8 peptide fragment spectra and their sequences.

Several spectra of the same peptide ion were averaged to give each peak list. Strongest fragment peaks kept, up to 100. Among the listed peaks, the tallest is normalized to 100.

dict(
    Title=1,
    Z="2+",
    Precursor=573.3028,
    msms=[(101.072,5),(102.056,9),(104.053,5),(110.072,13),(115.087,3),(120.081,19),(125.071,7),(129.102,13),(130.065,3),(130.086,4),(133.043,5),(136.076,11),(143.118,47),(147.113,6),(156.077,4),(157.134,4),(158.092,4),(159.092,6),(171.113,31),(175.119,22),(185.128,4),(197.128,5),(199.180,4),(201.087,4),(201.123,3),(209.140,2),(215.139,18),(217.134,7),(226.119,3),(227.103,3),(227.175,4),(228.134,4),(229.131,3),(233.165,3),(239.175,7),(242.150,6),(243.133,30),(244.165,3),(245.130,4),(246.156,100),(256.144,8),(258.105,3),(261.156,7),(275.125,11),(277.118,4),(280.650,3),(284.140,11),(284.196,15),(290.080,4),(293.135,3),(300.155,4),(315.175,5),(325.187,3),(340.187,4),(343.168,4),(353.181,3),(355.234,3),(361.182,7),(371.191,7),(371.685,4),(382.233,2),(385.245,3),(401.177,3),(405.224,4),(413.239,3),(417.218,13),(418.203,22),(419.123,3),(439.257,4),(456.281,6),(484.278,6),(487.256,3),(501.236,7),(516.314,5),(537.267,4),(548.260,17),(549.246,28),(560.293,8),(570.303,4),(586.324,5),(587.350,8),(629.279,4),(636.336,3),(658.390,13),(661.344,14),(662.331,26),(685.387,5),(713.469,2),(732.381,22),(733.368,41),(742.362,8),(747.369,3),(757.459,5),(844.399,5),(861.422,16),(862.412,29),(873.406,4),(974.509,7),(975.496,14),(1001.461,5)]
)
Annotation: 175.12 y1 +R, 246.16 y2 +A, 361.18 y3 +N(+0.98), 418.20 y4 +G, 549.25 y5 +M, 275.13 y5²⁺, 662.33 y6 +L, 733.37 y7 +A, 862.41 y8 +E, 975.50 y9 +L, 171.11 b2 +GI, 284.20 b3 +L, 413.24 b4 +E, 484.28 b5 +A, 158.09 y1-NH3, 229.13 y2-NH3, 343.17 y3-H2O, 401.18 y4-NH3, 844.40 y8-H2O, 143.12 a2, 385.25 a4, 456.28 a5, 157.13 AL-CO internal, 185.13 AL internal, 199.18 IL-CO internal, 201.09 EA internal, 215.14 LE-CO internal, 217.13 LM-CO internal, 227.18 IL internal, 243.13 LE internal, 245.13 LM internal, 102.06 immonium E, 104.05 immonium M
Interpretation: GILEALMGN(+0.98)AR (confidence 0.99)
Molecular formula: C48H84N14O16S; Cleavages seen: 9 of 10; Taxon: Escherichia coli

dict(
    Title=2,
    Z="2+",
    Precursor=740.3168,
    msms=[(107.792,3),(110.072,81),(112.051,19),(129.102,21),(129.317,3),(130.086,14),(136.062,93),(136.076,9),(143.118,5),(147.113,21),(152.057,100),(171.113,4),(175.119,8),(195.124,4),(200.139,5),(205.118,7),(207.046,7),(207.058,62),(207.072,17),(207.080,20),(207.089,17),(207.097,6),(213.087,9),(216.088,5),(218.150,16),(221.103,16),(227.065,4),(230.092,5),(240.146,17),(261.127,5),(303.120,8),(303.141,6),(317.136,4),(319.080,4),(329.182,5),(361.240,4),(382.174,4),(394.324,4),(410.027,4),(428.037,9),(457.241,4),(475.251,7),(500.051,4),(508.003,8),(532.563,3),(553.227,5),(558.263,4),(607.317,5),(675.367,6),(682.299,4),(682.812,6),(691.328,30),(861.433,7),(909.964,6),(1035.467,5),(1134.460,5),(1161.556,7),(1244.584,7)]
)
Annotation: 147.11 y1 +K, 218.15 y2 +A, 475.25 y4 +QE, 675.37 y6 +TV, 861.43 y8 +AD, 1161.56 y10 +NW, 319.08 b2 +H(+79.97)T, 129.10 y1-H2O, 130.09 y1-NH3, 200.14 y2-H2O, 329.18 y3-H2O, 457.24 y4-H2O, 1244.58 y11-H2O, 691.33 p-H3PO4²⁺, 110.07 immonium H
Interpretation: H(+79.97)TNWADTVQEAK (confidence 0.99)
Molecular formula: C60H91N18O24P; Cleavages seen: 6 of 11; Taxon: Escherichia coli

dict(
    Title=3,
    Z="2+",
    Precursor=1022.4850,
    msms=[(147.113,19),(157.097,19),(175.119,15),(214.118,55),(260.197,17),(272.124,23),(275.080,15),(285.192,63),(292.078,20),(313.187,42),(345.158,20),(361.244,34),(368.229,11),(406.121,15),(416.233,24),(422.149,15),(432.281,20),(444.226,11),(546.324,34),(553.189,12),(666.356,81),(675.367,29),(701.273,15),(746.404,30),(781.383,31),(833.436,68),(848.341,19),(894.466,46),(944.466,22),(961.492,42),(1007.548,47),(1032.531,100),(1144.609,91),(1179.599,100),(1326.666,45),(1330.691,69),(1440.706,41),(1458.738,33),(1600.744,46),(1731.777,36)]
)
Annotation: 147.11 y1 +K, 260.20 y2 +L, 361.24 y3 +T, 432.28 y4 +A, 546.32 y5 +N, 675.37 y6 +E, 746.40 y7 +A, 833.44 y8 +S, 961.49 y9 +Q, 1032.53 y10 +A, 1179.60 y11 +F, 1326.67 y12 +F, 1440.71 y13 +N, 1600.74 y14 +C(+57.02), 1731.78 y15 +M, 157.10 b2 +GV, 214.12 b3 +G, 313.19 b4 +V, 444.23 b5 +M, 701.27 b7-NH3, 848.34 b8-NH3, 285.19 a4, 416.23 a5, 275.08 C(+57.02)N internal, 292.08 MC(+57.02) internal, 406.12 MC(+57.02)N internal, 422.15 C(+57.02)NF internal, 553.19 MC(+57.02)NF internal
Interpretation: GVGVMC(+57.02)NFFAQSAENATLK (confidence 0.99)
Molecular formula: C88H138N24O28S2; Cleavages seen: 17 of 18; Taxon: Escherichia coli

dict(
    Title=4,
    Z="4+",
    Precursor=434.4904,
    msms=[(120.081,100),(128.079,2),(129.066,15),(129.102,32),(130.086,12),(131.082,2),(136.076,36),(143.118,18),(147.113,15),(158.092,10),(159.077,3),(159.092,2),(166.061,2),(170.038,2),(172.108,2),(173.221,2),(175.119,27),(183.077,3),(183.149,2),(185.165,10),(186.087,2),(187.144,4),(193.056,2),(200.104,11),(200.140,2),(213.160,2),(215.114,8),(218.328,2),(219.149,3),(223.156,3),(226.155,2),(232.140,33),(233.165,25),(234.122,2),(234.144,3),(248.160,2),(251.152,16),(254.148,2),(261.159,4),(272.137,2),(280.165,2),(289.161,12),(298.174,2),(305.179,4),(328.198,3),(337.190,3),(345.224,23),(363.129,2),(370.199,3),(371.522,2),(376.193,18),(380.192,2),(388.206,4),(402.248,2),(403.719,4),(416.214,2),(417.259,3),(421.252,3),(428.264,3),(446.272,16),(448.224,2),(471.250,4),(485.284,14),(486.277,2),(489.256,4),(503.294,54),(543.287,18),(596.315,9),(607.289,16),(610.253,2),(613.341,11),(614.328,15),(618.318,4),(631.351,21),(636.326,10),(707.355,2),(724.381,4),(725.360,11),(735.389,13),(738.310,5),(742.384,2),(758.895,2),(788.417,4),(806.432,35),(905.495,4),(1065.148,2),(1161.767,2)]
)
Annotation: 175.12 y1 +R, 232.14 y2 +G, 345.22 y3 +L, 446.27 y4 +T, 503.29 y5 +G, 631.35 y6 +Q, 251.15 b2 +HL, 388.21 b3 +H, 489.26 b4 +T, 636.33 b5 +F, 735.39 b6 +V, 806.43 b7 +A, 403.72 b7²⁺, 905.50 b8 +V, 158.09 y1-NH3, 215.11 y2-NH3, 328.20 y3-NH3, 428.26 y4-H2O, 485.28 y5-H2O, 613.34 y6-H2O, 614.33 y6-NH3, 742.38 y7-NH3, 370.20 b3-H2O, 471.25 b4-H2O, 618.32 b5-H2O, 788.42 b7-H2O, 223.16 a2, 131.08 GT-CO internal, 159.08 GT internal, 172.11 AQ-CO internal, 186.09 QG internal, 200.10 AQ internal, 120.08 immonium F
Interpretation: HLHTFVAVAQQGTLGR (confidence 0.99)
Molecular formula: C77H123N25O21; Cleavages seen: 13 of 15; Taxon: Escherichia coli

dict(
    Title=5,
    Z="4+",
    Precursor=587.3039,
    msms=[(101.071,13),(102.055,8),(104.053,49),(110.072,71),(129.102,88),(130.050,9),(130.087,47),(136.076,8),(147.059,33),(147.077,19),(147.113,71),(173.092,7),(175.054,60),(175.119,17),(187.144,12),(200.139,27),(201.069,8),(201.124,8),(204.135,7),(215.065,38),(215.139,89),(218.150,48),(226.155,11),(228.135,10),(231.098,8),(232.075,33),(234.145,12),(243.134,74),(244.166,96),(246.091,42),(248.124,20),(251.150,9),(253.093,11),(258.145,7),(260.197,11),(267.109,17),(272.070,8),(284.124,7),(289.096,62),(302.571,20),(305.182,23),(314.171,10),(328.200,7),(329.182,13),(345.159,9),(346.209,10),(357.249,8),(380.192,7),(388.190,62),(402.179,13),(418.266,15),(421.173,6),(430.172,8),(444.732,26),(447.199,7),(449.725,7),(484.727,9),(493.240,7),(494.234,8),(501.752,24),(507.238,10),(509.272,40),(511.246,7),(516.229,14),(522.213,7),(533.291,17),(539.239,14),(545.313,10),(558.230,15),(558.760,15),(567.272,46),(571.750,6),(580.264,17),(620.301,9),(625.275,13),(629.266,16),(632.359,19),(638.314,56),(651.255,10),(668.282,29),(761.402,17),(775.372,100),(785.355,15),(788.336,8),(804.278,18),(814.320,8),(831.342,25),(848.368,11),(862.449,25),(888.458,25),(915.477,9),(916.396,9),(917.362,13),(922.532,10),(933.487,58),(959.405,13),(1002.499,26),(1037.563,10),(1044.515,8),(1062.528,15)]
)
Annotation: 147.11 y1 +K, 234.15 y2 +S, 305.18 y3 +A, 418.27 y4 +I, 533.29 y5 +D, 632.36 y6 +V, 761.40 y7 +E, 862.45 y8 +T, 933.49 y9 +A, 1062.53 y10 +E, 130.09 y1-NH3, 201.12 y4-NH3²⁺, 258.15 y5-H2O²⁺, 915.48 y9-H2O, 1044.52 y10-H2O, 129.10 a2, 226.16 a3, 102.06 immonium E
Interpretation: GVPEGFAVSNGRIEATEVDIASK (confidence 0.90)
Molecular formula: C101H164N28O36; Cleavages seen: 10 of 22; Taxon: Escherichia coli

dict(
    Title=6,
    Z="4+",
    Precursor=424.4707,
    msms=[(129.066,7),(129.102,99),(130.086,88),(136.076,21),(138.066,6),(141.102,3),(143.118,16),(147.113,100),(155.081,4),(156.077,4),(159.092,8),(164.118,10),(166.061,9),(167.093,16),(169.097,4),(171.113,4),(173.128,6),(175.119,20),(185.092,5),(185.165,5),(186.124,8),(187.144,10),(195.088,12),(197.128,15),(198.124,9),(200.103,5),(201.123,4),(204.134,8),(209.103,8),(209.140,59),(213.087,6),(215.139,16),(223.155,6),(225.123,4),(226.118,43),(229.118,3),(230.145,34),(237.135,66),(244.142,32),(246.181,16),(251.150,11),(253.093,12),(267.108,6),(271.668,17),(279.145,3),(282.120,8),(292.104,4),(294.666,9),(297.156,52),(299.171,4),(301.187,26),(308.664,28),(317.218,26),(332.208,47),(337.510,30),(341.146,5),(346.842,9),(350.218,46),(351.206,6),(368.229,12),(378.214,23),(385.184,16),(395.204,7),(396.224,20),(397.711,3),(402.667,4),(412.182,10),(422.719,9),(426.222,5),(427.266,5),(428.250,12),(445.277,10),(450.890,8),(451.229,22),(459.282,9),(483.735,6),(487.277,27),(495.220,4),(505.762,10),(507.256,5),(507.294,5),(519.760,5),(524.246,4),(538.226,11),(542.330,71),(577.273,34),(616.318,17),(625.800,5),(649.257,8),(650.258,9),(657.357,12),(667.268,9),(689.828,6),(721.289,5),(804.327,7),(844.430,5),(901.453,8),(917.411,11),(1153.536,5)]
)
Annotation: 147.11 y1 +K, 246.18 y2 +V, 317.22 y3 +A, 445.28 y4 +Q, 542.33 y5 +P, 271.67 y5²⁺, 657.36 y6 +D, 397.71 y7²⁺ +H, 426.22 y8²⁺ +G, 483.74 y9²⁺ +D, 237.14 b2 +HV, 350.22 b3 +I, 487.28 b4 +H, 244.14 b4²⁺, 616.32 b5 +E, 308.66 b5²⁺, 844.43 b7 +ID, 422.72 b7²⁺, 901.45 b8 +G, 451.23 b8²⁺, 519.76 b9²⁺ +H, 346.84 b9³⁺, 1153.54 b10 +D, 577.27 b10²⁺, 385.18 b10³⁺, 625.80 b11²⁺ +P, 689.83 b12²⁺ +Q, 129.10 y1-H2O, 130.09 y1-NH3, 427.27 y4-H2O, 428.25 y4-NH3, 332.21 b3-H2O, 209.14 a2, 459.28 a4, 143.12 AV-CO internal, 167.09 GH-CO internal, 171.11 AV internal, 185.09 DP-CO internal, 195.09 GH internal, 198.12 PQ-CO internal, 200.10 QA internal, 201.12 ID-CO internal, 213.09 DP internal, 223.16 IH-CO internal, 226.12 PQ internal, 229.12 ID internal, 251.15 IH internal, 253.09 HD internal, 267.11 HE internal, 297.16 PQA internal, 299.17 QAV internal, 341.15 DPQ internal, 396.22 PQAV internal, 412.18 DPQA internal, 495.22 HEID internal
Interpretation: HVIHEIDGHDPQAVK (confidence 0.99)
Molecular formula: C74H115N23O23; Cleavages seen: 13 of 14; Taxon: Escherichia coli

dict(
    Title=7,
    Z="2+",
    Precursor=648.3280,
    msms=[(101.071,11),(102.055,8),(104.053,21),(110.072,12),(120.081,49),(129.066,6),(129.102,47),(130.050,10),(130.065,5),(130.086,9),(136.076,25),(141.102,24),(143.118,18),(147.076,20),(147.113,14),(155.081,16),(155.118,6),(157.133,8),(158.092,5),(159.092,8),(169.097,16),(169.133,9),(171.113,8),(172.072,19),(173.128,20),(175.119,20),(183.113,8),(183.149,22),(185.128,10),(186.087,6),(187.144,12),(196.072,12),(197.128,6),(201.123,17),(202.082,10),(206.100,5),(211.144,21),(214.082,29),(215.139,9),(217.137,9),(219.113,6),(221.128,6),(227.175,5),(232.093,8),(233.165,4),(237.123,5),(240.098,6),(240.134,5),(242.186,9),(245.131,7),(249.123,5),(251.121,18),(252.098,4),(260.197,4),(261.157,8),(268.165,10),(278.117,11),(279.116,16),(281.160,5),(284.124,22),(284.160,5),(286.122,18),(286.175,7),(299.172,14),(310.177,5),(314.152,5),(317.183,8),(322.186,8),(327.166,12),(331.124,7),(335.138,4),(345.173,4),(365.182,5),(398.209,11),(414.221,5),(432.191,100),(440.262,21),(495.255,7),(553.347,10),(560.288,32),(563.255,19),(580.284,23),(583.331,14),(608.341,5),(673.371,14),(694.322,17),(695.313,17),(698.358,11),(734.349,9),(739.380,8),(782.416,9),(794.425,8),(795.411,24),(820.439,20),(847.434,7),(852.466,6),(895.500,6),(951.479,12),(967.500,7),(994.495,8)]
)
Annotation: 147.08 y1 +Q, 278.12 y2 +M, 335.14 y3 +G, 432.19 y4 +P, 560.29 y5 +K, 673.37 y6 +L, 820.44 y7 +F, 951.48 y8 +M, 232.09 b3 +GSS, 345.17 b4 +L, 129.07 y1-H2O, 130.05 y1-NH3, 214.08 b3-H2O, 327.17 b4-H2O, 847.43 b8-NH3, 317.18 a4, 286.12 PGM internal, 414.22 KPGM internal, 101.07 immonium Q, 104.05 immonium M, 120.08 immonium F
Interpretation: GSSLMFLKPGMQ (confidence 0.99)
Molecular formula: C57H94N14O16S2; Cleavages seen: 9 of 11; Taxon: Escherichia coli

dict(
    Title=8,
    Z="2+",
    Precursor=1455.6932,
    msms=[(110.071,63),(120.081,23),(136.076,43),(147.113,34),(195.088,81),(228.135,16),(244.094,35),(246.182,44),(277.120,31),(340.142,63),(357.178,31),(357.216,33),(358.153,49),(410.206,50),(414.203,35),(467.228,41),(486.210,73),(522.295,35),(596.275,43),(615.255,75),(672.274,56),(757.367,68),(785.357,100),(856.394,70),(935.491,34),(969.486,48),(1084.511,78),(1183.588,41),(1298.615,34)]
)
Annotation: 147.11 y1 +K, 246.18 y2 +V, 522.30 y4 +FE, 935.49 y8, 195.09 b2 +HG, 358.15 b3 +Y, 486.21 b4 +Q, 615.26 b5 +E, 672.27 b6 +G, 785.36 b7 +I, 856.39 b8 +A, 969.49 b9 +L, 1084.51 b10 +D, 1183.59 b11 +V, 1298.62 b12 +N(+0.98), 357.22 y3-H2O, 340.14 b3-H2O, 757.37 a7, 228.14 NL internal, 244.09 EN internal, 277.12 FE internal, 357.18 ENL internal, 414.20 GENL internal, 110.07 immonium H, 120.08 immonium F, 136.08 immonium Y
Interpretation: HGYQEGIALDVN(+0.98)GYISEGAGENLFEVK (confidence 0.98)
Molecular formula: C129H192N32O45; Cleavages seen: 15 of 26; Taxon: Escherichia coli

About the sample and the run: In terms of species, the sample is from Escherichia coli. Spectra were acquired by HCD fragmentation.